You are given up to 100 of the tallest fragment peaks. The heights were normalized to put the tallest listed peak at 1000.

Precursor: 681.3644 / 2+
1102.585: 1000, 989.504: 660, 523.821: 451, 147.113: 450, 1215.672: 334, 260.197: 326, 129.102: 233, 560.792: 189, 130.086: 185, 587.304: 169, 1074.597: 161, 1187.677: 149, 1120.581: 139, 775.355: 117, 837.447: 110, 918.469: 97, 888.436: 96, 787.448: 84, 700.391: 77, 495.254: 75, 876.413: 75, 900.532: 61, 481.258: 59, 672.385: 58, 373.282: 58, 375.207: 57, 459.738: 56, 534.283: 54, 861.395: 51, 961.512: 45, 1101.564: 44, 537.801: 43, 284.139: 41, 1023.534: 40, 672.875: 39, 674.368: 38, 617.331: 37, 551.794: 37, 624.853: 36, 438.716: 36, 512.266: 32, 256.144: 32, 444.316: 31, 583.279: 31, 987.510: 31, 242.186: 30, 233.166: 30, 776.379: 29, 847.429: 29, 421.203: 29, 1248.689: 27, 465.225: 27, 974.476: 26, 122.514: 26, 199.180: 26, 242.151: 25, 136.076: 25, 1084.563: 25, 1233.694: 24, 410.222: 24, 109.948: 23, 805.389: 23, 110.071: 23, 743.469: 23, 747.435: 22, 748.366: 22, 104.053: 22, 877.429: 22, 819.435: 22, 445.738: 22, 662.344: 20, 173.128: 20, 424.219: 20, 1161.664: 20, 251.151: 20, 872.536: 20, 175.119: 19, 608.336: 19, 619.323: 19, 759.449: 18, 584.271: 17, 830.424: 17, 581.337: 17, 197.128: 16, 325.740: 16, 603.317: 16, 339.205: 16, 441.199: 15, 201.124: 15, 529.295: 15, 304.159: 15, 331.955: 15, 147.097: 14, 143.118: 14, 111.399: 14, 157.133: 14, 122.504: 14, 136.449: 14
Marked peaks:
mz,ion
110.07,imm H
129.10,y1-H2O
130.09,y1-NH3
147.11,y1
242.15,b3
242.19,y2-H2O
251.15,int(HL)
256.14,int(PW-CO)
260.20,y2
284.14,int(PW)
339.21,b4
410.22,y7-H2O 2+
441.20,int(LPDD)
512.27,y8 2+
534.28,int(LPWH)
551.79,y9-H2O 2+
560.79,y9 2+
587.30,y5
608.34,y10-H2O 2+
617.33,y10 2+
662.34,b6
700.39,y6
819.44,y7-H2O
837.45,y7
987.51,b9
1023.53,y8
1102.59,y9-H2O
1120.58,y9
1215.67,y10-H2O
Best hit: GALPWHLPDDLK (confident, 99%)
Mods: none
Molecular formula: C64H96N16O17
Mass error: +0.2 ppm
Explained intensity: 51%
Cleavages seen: 9 of 11
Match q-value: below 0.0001
Protein: Dihydrofolate reductase (Amuc_2031, B2UP70)
Location: 23-34
Organism: Akkermansia muciniphila
Neutral mass: 1360.714 Da
Probably co-isolated: ISDFREVAALIK, charge 2, m/z 681.39; its peaks: b2 201.12, y3 373.28, y4 444.32, b5 619.32, y7 743.47, b6 748.37, b7 847.43, b8 918.47, b9 989.50, y10 1161.66, y11 1248.69

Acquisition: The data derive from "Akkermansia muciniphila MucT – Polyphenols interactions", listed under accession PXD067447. The sample comes from Akkermansia muciniphila ATCC BAA-835. Experimental condition: strain: MucT (ATCC BAA-835); material: cells; medium: basal medium; treatment: vehicle control; time: 21 h. The proteins were cleaved with trypsin. Fragmentation: HCD; instrument: Orbitrap Exploris 480.